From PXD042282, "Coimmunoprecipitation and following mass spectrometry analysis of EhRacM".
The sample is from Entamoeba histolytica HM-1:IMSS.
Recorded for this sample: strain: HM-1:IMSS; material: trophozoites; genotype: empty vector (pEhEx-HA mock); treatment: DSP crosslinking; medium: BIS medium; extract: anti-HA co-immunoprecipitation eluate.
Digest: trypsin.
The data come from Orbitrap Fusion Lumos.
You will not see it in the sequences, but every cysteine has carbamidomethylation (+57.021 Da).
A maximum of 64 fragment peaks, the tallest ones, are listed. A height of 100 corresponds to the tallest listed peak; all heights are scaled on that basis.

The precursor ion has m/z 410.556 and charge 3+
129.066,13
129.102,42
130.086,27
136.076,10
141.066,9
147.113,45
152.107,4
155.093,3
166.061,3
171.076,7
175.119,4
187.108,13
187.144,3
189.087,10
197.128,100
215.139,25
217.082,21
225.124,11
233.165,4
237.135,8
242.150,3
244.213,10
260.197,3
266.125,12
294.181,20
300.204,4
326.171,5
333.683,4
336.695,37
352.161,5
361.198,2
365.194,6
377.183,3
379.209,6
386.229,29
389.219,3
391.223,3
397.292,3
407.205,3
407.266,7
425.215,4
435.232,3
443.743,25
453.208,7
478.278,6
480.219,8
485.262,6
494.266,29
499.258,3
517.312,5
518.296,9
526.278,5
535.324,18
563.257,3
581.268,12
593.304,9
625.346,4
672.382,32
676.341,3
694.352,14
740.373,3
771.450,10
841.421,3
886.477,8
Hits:
  ELTDVHQLFK 99%
PTMs: none | Elemental formula: C56H88N14O17 | Share of listed intensity explained: 65% | Bonds covered: 8 of 9 | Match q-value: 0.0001 | From protein: Uncharacterized protein (EHI_035430, C4LXX4) | Precursor neutral mass: 1228.646 Da | Order not shown by the fragments: E1-L2
Ions assigned: {"y1": 147.113, "y2": 294.181, "y3": 407.266, "y4": 535.324, "y5": 672.382, "y5++": 336.695, "y6": 771.450, "y6++": 386.229, "y7": 886.477, "y7++": 443.743, "y8++": 494.266, "y1-H2O": 129.102, "y1-NH3": 130.086, "y4-H2O": 517.312, "y4-NH3": 518.296, "y7-NH3++": 435.232, "y8-H2O++": 485.262, "b2-H2O": 225.124, "b3-H2O": 326.171, "a2": 215.139, "int TD-CO": 189.087, "int TD": 217.082, "int VH": 237.135, "int QL": 242.150, "int HQ": 266.125, "int DVH": 352.161, "int VHQ": 365.194, "int HQL": 379.209, "int QLF": 389.219, "int TDVH": 453.208, "int VHQL": 478.278, "int DVHQ": 480.219, "int HQLF": 526.278}